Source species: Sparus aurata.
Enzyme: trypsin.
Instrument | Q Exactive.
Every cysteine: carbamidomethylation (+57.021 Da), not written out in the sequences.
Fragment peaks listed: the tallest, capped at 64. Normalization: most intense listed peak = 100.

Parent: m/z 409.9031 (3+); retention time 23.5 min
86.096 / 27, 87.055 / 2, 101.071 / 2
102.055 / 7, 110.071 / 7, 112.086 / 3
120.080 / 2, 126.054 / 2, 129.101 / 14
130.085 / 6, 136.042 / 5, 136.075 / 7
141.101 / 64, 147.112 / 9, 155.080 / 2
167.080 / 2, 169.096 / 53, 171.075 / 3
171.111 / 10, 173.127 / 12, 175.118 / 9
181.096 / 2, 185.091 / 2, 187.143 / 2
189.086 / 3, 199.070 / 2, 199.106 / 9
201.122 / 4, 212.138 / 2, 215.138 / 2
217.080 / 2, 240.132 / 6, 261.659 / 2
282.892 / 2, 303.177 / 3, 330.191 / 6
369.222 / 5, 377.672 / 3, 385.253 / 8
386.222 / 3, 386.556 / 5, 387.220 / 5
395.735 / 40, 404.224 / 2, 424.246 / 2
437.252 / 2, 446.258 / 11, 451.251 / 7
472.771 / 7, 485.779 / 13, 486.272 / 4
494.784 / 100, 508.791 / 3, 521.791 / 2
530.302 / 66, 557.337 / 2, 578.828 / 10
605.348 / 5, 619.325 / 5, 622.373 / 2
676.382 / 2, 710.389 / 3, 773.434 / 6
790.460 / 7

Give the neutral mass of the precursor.
1226.687 Da [(m/z − 1.00728) × 3].

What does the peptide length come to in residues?
12 residues.

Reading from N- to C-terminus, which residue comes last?
The residue is arginine (R).

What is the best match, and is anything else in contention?
APAPTPAPRPPR
Estimated confidence: very strong

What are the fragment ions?
y9++ = 494.784; y10++ = 530.302; a2+ = 141.101; b2+ = 169.096; y7++ = 395.735; y9-H2O++ = 485.779; y8++ = 446.258; y11++ = 578.828; int(PT-CO) = 171.111; y1+ = 175.118; int(PT) = 199.106; y7+ = 790.460; y9+++ = 330.191; b3+ = 240.132; y7-NH3+ = 773.434; y7-NH3++ = 387.220; y3+ = 369.222; y5-NH3+ = 605.348; y9-NH3++ = 486.272; y11+++ = 386.222; y5-NH3++ = 303.177; R-NH3 immonium = 112.086; y8-H2O++ = 437.252; prec-NH3+++ = 404.224; y5+ = 622.373; int(PT-H2O) = 181.096; y6-NH3+ = 676.382; y10-NH3++ = 521.791; a3+ = 212.138